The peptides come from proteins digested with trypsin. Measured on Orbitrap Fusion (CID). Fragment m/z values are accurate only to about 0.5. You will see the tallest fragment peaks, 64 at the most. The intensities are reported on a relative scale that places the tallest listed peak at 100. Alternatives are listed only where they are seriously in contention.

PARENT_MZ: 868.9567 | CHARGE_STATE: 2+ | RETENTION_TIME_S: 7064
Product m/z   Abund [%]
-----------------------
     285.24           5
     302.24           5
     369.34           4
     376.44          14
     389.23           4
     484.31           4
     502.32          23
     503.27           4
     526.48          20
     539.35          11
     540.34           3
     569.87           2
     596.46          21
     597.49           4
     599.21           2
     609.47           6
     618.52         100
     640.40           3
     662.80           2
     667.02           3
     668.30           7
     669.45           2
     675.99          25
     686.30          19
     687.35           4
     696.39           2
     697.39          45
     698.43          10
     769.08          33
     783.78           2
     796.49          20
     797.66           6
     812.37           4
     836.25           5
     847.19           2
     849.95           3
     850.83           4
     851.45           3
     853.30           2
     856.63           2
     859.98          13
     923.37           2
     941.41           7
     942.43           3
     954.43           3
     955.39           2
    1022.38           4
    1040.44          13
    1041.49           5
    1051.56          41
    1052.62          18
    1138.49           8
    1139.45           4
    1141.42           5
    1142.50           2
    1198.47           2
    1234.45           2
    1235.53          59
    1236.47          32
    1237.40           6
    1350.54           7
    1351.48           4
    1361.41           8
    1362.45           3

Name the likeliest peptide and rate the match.
LSWDPSPSAVTGYK[TMT6plex]
Estimated probability: 99%

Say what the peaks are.
b3-H2O at 369.34 | y1 at 376.44 | b4-H2O at 484.31 | b4 at 502.32 | b4 isotope at 503.27 | y8²⁺ at 526.48 | y2 at 539.35 | y2 isotope at 540.34 | y9²⁺ at 569.87 | y3 at 596.46 | y3 isotope at 597.49 | b5 at 599.21 | y10²⁺ at 618.52 | b6-H2O at 668.30 | b6-H2O isotope at 669.45 | y11²⁺ at 675.99 | b6 at 686.30 | b6 isotope at 687.35 | y4 at 697.39 | y4 isotope at 698.43 | y12²⁺ at 769.08 | y5 at 796.49 | y5 isotope at 797.66 | y13²⁺ at 812.37 | p-H2O²⁺ at 859.98 | b9-H2O at 923.37 | b9 at 941.41 | b9 isotope at 942.43 | y7 at 954.43 | y7 isotope at 955.39 | b10-H2O at 1022.38 | b10 at 1040.44 | b10 isotope at 1041.49 | y8 at 1051.56 | y8 isotope at 1052.62 | y9 at 1138.49 | y9 isotope at 1139.45 | b11 at 1141.42 | b11 isotope at 1142.50 | b12 at 1198.47 | y10 at 1235.53 | y10 isotope at 1236.47